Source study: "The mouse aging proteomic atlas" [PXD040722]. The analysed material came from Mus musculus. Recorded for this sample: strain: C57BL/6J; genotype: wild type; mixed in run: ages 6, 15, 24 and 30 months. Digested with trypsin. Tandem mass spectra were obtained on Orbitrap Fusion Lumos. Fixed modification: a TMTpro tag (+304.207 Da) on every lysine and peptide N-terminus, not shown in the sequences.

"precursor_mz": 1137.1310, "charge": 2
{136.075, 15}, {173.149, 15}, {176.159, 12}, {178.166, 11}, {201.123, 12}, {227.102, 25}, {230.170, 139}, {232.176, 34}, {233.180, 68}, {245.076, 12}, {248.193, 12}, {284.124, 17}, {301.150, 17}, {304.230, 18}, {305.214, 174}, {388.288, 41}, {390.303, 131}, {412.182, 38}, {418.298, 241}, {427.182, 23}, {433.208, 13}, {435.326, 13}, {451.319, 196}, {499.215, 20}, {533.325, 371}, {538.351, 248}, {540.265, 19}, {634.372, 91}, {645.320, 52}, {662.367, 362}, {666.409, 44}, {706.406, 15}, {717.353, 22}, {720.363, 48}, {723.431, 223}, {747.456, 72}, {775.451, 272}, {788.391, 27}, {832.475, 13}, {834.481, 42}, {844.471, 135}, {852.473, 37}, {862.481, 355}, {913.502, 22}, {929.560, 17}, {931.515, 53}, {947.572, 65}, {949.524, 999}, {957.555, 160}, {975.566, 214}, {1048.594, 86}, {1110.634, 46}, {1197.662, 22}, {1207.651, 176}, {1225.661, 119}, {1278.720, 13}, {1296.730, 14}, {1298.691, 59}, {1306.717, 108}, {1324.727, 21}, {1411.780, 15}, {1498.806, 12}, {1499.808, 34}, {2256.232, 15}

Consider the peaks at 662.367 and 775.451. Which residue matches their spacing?
A difference of 113.084 is observed; it matches leucine or isoleucine (L/I), residue mass 113.084.

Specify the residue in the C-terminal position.
K (lysine).

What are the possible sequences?
IDELSLYSVPEGQSK [99%]

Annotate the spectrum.
| m/z | ion |
|---|---|
| 136.08 | imm(Y) |
| 201.12 | int. LS |
| 227.10 | int. PE |
| 245.08 | int. DE |
| 284.12 | int. PEG |
| 305.21 | cleaved tag |
| 390.30 | a1 |
| 412.18 | int. PEGQ |
| 418.30 | b1 |
| 451.32 | y1 |
| 499.22 | int. PEGQS |
| 533.33 | b2 |
| 538.35 | y2 |
| 634.37 | a3 |
| 662.37 | b3 |
| 666.41 | y3 |
| 706.41 | y4-NH3 |
| 723.43 | y4 |
| 747.46 | a4 |
| 775.45 | b4 |
| 844.47 | b5-H2O |
| 852.47 | y5 |
| 862.48 | b5 |
| 931.52 | y6-H2O |
| 947.57 | a6 |
| 949.52 | y6 |
| 957.56 | b6-H2O |
| 975.57 | b6 |
| 1048.59 | y7 |
| 1197.66 | a8 |
| 1207.65 | b8-H2O |
| 1225.66 | b8 |
| 1296.73 | a9 |
| 1298.69 | y9 |
| 1306.72 | b9-H2O |
| 1324.73 | b9 |
| 1411.78 | y10 |
| 1498.81 | y11 |